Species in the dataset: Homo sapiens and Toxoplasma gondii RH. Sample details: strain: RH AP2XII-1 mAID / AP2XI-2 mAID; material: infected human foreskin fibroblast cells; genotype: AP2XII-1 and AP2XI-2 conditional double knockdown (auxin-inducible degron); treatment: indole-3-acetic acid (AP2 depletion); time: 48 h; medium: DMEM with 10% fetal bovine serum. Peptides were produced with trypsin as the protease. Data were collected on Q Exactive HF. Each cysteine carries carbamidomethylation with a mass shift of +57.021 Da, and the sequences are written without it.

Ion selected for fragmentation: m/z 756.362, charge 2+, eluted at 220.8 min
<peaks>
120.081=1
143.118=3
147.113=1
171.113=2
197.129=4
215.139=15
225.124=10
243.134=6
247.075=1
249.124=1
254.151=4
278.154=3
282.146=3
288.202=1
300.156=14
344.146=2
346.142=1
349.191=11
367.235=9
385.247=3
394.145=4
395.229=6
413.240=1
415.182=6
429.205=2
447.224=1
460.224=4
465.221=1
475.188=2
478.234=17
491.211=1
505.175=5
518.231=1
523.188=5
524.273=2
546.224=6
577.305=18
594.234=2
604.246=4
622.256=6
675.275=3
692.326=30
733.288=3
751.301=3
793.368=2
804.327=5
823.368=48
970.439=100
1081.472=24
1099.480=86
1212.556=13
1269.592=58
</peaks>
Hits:
1. ELGLEFMDVEAMK - very strong
Modified residues: none | Matched intensity: 89% | Bond coverage: 11 of 12 | Protein: Ribosomal protein (BN1205_030320, B9PZT4)
Marked peaks: 147.113 [y1], 278.154 [y2], 349.191 [y3], 478.234 [y4], 577.305 [y5], 692.326 [y6], 823.368 [y7], 970.439 [y8], 1099.480 [y9], 1212.556 [y10], 1269.592 [y11], 243.134 [b2], 300.156 [b3], 413.240 [b4], 460.224 [y4-H2O], 1081.472 [y9-H2O], 225.124 [b2-H2O], 282.146 [b3-H2O], 395.229 [b4-H2O], 524.273 [b5-H2O], 215.139 [a2], 385.247 [a4], 143.118 [LG-CO internal], 171.113 [LG internal], 247.075 [MD internal], 344.146 [DVE internal], 346.142 [MDV internal], 394.145 [FMD internal], 415.182 [DVEA internal], 447.224 [GLEF internal], 475.188 [MDVE internal], 523.188 [EFMD internal], 120.081 [immonium F]